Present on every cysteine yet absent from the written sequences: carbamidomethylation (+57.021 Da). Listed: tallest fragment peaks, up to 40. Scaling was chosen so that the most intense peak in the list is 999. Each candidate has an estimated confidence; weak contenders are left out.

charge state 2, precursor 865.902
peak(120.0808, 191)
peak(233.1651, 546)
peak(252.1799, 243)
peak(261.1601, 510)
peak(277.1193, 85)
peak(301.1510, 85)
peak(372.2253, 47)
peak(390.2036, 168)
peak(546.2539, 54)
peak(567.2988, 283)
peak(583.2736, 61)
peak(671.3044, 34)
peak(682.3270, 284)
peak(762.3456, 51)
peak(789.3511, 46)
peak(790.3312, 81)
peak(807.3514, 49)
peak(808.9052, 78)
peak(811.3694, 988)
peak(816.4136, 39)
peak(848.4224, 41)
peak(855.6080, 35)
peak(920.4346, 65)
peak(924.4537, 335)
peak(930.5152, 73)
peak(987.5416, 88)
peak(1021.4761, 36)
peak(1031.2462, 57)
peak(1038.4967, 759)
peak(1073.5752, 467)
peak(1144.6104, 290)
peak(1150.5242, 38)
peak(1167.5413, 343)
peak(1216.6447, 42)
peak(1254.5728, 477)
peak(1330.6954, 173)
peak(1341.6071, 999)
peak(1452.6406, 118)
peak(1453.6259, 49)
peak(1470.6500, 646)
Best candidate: LFESSENIEDSNNPK[+8.0142], probability 99%
Modified residues: a heavy SILAC label on K15
Elemental formula: C66[13C]6H111N17[15N]2O30
Explained intensity: 82%
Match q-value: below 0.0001
Species: Homo sapiens
Observed mass: 1729.789 Da
Order not fixed by the main ion series: L1-F2, S11-N13, P14-K15
Peak assignments:
F immonium 120.0808
a2 233.1651
y2 252.1799
b2 261.1601
internal FE 277.1193
b3 390.2036
b5-H2O 546.2539
y5 567.2988
y12²⁺ 671.3044
y6 682.3270
b7-H2O 789.3511
b7-NH3 790.3312
b7 807.3514
y7 811.3694
b8 920.4346
y8 924.4537
y9-NH3 1021.4761
y9 1038.4967
y10 1167.5413
y11 1254.5728
y12 1341.6071
y13-H2O 1452.6406
y13-NH3 1453.6259
y13 1470.6500

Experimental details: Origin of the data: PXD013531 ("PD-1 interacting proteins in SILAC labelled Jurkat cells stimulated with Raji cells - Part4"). Species sampled: Homo sapiens. The study identifies proteins that interact with PD-1 in Jurkat T cells expressing Twin-Strep-tagged PD-1 after contact with SILAC heavy-labelled Raji B cells, expressing or lacking PD-L1, that present the superantigen SEE. Cells were analysed before stimulation and after 2 min of stimulation, in three independent replicates. The sample: strain: Jurkat T cells with heavy-labelled Raji B cells; material: PD-1-OST affinity-purified complexes from cell lysate; extract: Strep-Tactin affinity purification. Digestion enzyme: trypsin. MS used: Orbitrap Fusion Lumos. Fragment peaks have been charge-reduced to 1+ wherever their charge could be determined.